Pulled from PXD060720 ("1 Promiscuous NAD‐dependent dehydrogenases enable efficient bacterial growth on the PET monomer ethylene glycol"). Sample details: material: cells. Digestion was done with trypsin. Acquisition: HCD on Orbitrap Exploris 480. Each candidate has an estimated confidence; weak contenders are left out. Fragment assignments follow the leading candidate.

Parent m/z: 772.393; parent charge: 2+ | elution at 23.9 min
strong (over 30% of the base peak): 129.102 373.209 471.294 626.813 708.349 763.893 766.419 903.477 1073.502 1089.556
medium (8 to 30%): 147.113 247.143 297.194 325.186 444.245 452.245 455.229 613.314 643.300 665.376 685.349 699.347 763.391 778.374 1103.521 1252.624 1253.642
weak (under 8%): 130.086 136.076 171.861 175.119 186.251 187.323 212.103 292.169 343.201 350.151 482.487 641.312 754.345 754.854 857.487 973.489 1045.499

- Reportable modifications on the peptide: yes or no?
  No modifications to list.

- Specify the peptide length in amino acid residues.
  Peptide length = 13 residues.

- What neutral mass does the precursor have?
  Mass (neutral) 1542.771 Da, computed as (m/z − 1.00728) × 2.

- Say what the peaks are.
  147.113: y1+ +K
471.294: y5+
665.376: y7+ +GH
766.419: y8+ +T
903.477: y9+ +H
452.245: y9++
1089.556: y10+ +W
1252.624: y11+ +Y
626.813: y11++
708.349: y12++ +Y
292.169: b2+ +KY
455.229: b3+ +Y
641.312: b4+ +W
778.374: b5+ +H
1073.502: b8+ +TGH
699.347: b12++
129.102: y1-H2O+
130.086: y1-NH3+
613.314: a4+
1045.499: a8+
763.391: p-H2O++
763.893: p-NH3++
212.103: int(PGG)
325.186: int(PGGI)
350.151: int(YW)
136.076: imm(Y)

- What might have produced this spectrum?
  KYYWHTGHPGGIK (prob. 0.99)

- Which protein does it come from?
  Large ribosomal subunit protein uL13 (rplM, A1B6A9), residues 73 to 85.